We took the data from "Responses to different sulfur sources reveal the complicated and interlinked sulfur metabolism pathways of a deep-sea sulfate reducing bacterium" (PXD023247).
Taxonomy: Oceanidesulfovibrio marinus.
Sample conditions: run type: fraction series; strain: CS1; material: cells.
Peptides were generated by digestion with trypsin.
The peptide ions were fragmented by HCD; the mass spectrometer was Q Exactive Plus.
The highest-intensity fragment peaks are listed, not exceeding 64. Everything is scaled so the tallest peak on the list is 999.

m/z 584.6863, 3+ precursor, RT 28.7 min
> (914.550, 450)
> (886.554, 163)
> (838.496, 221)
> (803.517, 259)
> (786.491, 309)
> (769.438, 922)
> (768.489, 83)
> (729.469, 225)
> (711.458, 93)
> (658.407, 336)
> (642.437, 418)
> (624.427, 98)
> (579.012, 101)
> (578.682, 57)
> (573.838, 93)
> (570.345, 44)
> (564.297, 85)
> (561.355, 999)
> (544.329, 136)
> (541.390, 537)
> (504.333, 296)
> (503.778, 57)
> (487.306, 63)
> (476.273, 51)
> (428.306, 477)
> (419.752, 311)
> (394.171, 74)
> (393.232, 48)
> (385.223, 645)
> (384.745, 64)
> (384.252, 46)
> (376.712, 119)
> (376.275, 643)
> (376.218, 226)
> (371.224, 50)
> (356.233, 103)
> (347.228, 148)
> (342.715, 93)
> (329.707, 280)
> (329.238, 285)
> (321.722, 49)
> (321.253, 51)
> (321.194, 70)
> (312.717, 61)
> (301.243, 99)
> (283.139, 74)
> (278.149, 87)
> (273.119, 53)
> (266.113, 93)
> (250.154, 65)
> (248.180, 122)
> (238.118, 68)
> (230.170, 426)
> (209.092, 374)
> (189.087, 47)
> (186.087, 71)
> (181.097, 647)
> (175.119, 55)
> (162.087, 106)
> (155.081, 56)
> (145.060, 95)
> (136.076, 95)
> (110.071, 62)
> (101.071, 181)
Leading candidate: (+229.16)-VVITSGQPT(-18.01)PGQK(+229.16)
Match probability: 90%
Alternative assignments: -
Chemical formula: C73[13C]8H136N18[15N]2O22 | Monoisotopic mass: 1751.0347 Da | Share of listed intensity explained: 67% | Cleavages seen: 12 of 12 | Precursor neutral mass: 1751.037 Da | Stretches of unproven order: none
Annotated peaks:
- y3, 561.355
- PT(-18.01) internal, 181.097
- y1, 376.275
- b3, 541.390
- b2, 428.306
- b7, 914.550
- cleaved tag, 230.170
- b4, 642.437
- y4, 658.407
- y6^2+, 419.752
- b6, 786.491
- y2, 504.333
- b1, 329.238
- y4^2+, 329.707
- b5, 729.469
- y6, 838.496
- imm Q, 101.071
- a7, 886.554
- y3-NH3, 544.329
- precursor-NH3^3+, 579.012
- a1, 301.243
- b4-H2O, 624.427
- SG internal, 145.060
- b5-H2O, 711.458
- PT(-18.01)P internal, 278.149
- GQP internal, 283.139
- GQ internal, 186.087
- y4-NH3^2+, 321.194
- T(-18.01)PG internal, 238.118
- y2-NH3, 487.306
- y8-NH3^2+, 503.778
- precursor-H2O^3+, 578.682
- PG internal, 155.081
- SGQ internal, 273.119
- y5^2+, 371.224
- TS internal, 189.087